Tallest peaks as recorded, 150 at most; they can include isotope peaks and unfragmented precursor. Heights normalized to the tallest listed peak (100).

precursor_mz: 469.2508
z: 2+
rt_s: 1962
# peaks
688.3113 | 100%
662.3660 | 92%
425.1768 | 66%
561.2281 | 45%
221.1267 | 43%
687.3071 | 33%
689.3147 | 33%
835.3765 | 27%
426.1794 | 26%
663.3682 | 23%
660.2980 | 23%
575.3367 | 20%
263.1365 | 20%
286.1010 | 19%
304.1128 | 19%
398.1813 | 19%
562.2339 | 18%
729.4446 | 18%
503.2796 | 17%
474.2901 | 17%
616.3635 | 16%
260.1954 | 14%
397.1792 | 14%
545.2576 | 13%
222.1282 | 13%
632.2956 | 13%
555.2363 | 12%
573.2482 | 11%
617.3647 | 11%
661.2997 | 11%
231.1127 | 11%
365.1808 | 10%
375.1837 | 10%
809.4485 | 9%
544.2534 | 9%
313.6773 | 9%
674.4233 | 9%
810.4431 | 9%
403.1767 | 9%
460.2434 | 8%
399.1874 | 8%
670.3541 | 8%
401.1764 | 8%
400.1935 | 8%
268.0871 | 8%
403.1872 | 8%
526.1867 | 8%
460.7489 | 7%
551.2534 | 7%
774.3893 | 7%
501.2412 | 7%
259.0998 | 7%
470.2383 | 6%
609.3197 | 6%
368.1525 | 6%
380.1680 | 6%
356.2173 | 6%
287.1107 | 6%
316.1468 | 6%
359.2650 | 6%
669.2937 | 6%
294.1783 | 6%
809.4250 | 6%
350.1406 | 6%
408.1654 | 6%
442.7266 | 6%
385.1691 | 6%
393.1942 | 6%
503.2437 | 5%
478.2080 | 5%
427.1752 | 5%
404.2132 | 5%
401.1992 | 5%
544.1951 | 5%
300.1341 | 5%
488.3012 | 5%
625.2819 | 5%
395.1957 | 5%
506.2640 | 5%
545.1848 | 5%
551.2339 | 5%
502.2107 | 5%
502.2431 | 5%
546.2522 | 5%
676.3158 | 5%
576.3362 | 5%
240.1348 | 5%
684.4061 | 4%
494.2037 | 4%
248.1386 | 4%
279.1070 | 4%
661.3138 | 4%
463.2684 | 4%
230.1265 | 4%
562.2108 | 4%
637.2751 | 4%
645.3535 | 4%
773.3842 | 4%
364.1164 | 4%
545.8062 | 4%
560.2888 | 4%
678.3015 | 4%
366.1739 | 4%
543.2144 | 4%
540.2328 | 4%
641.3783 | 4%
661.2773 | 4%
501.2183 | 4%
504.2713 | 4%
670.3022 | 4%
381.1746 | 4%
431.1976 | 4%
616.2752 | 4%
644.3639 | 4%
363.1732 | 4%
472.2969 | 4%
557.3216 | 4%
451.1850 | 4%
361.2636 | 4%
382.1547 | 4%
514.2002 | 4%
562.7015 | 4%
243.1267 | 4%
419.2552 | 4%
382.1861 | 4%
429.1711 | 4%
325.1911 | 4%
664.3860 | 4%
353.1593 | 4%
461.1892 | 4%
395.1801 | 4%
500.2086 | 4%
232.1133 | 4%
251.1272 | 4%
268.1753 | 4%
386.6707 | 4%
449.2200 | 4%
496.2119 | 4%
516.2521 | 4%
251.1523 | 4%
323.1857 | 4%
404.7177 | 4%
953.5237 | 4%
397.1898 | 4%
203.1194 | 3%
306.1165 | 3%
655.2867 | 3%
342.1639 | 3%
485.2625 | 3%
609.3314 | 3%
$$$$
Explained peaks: a(2) = 248.1386; y(2) = 260.1954; internal STD-H2O = 286.1010; internal STD = 304.1128; internal TDV = 316.1468; y(3) = 359.2650; b(3) = 363.1732; precursor-H2O++ = 460.2434; precursor-H2O++ 13C = 460.7489; y(4) = 474.2901; y(5)-H2O = 557.3216; b(5)-H2O = 561.2281; b(5)-NH3 = 562.2108; b(5)-H2O 13C = 562.2339; y(5) = 575.3367; y(5) 13C = 576.3362; y(6)-H2O = 644.3639; y(6)-NH3 = 645.3535; b(6)-H2O = 660.2980; b(6)-NH3 = 661.2773; b(6)-H2O 13C = 661.2997; y(6) = 662.3660; y(6) 13C = 663.3682; b(6) = 678.3015; b(7)-H2O = 773.3842; y(7) = 809.4485
Shortlist: {"QFSTDVLK": "99%"}
Modifications: none; Molecular formula: C42H68N10O14; Monoisotopic mass: 936.4916 Da; Explained intensity: 27%; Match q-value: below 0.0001; Organism: Homo sapiens; Measured neutral mass: 936.487 Da; Residues the ladder does not order: L7-K8

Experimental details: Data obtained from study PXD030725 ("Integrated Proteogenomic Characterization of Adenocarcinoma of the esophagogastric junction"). Organism: Homo sapiens. Recorded for this sample: material: esophagogastric junction tissue. The digest was prepared with trypsin. The spectra were recorded on autoflex.